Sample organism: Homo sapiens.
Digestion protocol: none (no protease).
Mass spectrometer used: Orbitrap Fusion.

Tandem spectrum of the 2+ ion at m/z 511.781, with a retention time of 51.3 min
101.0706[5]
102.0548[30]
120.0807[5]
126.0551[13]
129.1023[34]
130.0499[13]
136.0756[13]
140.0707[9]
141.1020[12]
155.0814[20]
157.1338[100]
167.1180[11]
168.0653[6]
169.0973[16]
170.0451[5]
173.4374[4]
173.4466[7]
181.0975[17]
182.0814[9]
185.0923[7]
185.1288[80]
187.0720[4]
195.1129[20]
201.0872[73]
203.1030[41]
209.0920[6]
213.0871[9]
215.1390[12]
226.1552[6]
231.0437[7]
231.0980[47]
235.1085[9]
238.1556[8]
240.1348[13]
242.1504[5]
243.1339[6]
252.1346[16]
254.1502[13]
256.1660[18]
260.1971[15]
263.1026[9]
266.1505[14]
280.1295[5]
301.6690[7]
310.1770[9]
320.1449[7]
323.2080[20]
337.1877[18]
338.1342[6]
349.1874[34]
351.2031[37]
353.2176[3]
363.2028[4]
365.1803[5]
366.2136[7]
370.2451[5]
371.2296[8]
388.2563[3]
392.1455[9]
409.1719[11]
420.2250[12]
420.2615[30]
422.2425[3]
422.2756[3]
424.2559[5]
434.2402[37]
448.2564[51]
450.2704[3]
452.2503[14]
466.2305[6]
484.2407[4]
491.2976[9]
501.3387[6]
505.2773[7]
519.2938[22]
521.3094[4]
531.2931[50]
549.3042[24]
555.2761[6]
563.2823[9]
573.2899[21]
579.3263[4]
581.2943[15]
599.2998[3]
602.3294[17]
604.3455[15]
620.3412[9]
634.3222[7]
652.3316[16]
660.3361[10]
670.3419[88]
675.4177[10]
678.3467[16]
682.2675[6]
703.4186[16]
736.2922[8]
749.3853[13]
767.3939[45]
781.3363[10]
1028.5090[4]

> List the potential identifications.
AIAPPPGVTEA, 99%

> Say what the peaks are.
immonium E (102.0548); a2 (157.1338); b2-H2O (167.1180); b2 (185.1288); y2-H2O (201.0872); b3-H2O (238.1556); internal PPG (252.1346); internal PGV (254.1502); b3 (256.1660); internal APP (266.1505); y3 (320.1449); internal PPPG (349.1874); internal PPGV (351.2031); b4 (353.2176); internal APPP (363.2028); a5 (422.2756); internal PPPGV (448.2564); b5 (450.2704); internal PPGVT (452.2503); internal PGVTE (484.2407); internal PPPGVT (549.3042); y6-H2O (555.2761); y6 (573.2899); internal PPGVTE (581.2943); b7 (604.3455); y7-H2O (652.3316); y7 (670.3419); a8 (675.4177); b8 (703.4186); y8-H2O (749.3853); y8 (767.3939)

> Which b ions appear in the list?
b2, b3, b4, b5, b7 and b8.

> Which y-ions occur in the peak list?
y3, y6, y7 and y8.

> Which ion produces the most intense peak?
Ion: a2. m/z: 157.1338. Corresponds to the first 2 residues (AI), charge 1+, minus CO.

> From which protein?
Armadillo repeat-containing X-linked protein 2 (ARMCX2, Q7L311), residues 138 to 148.